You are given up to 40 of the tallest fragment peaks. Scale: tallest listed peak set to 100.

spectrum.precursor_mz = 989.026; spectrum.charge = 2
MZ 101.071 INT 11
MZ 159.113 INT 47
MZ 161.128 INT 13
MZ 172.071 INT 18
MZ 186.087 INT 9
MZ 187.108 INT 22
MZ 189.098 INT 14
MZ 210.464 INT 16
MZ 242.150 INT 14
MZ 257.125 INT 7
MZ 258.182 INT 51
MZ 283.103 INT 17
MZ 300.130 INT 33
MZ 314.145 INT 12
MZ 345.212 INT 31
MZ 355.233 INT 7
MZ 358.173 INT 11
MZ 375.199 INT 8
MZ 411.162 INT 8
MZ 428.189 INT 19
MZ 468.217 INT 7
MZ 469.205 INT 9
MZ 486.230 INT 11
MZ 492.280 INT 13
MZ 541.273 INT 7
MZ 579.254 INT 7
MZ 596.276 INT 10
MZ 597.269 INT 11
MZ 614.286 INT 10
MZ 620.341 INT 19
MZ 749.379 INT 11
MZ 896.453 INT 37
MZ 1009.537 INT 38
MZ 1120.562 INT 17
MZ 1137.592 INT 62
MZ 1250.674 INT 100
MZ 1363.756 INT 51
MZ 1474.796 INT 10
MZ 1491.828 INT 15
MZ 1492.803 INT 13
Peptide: not identified
Observed mass: 1976.037 Da

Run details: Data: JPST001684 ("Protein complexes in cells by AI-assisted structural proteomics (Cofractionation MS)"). The sample material stems from Bacillus subtilis subsp. subtilis str. 168. Experimental condition: strain: 168. The proteins underwent trypsin digestion. Spectrometer: Q Exactive.